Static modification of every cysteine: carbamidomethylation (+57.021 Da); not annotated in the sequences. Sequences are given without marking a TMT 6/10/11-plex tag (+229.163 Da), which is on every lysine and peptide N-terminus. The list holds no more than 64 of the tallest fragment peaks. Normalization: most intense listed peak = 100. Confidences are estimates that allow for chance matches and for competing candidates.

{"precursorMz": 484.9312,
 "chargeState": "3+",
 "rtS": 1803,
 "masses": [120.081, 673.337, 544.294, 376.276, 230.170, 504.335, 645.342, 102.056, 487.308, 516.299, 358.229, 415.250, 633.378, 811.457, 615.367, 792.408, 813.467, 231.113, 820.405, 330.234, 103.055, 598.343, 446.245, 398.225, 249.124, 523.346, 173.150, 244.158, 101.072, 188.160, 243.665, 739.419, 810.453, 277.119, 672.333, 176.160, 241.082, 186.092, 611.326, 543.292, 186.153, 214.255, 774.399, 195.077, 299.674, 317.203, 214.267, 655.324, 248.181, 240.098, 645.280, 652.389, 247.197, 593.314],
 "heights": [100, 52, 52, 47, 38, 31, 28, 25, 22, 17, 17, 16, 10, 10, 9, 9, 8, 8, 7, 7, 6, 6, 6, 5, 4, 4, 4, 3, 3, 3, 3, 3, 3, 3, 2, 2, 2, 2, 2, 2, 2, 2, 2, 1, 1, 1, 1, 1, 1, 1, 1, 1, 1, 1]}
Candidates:
1. QGEEFEQK	0.99
Share of listed intensity explained: 86% | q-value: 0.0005 | Neutral mass: 1451.772 Da | Order taken from the database: none
Matched peaks: 120.081 is imm(F); 673.337 is b4; 544.294 is b3; 376.276 is y1; 230.170 is intact tag; 504.335 is y2; 645.342 is a4; 102.056 is imm(E); 487.308 is y2-NH3; 516.299 is a3; 358.229 is b1; 415.250 is b2; 633.378 is y3; 615.367 is y3-H2O; 792.408 is a5; 820.405 is b5; 330.234 is a1; 446.245 is y5-H2O^2+; 398.225 is b2-NH3; 249.124 is int(EF-CO); 244.158 is y2-NH3^2+; 101.072 is imm(Q); 277.119 is int(EF); 655.324 is b4-H2O

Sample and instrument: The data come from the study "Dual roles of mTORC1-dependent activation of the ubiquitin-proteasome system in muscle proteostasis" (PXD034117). Origin (species): Mus musculus. Recorded for this sample: material: skeletal muscle. Cleavage enzyme: trypsin. The mass spectrometer was Q Exactive HF.